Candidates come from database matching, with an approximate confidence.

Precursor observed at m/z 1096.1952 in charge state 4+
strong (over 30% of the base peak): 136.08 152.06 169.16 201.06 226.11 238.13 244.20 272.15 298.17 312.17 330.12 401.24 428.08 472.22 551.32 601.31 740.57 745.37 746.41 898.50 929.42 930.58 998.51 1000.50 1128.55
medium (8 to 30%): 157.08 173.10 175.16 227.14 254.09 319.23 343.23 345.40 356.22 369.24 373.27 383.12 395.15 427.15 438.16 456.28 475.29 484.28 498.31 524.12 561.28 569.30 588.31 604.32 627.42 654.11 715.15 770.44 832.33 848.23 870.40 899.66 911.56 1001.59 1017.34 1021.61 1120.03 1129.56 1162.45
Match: no confident match
Precursor neutral mass: 4380.752 Da

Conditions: The sample under study is from Mus musculus. Run on Orbitrap Fusion Lumos. Fragment masses are of low resolution, good to about 0.5 m/z.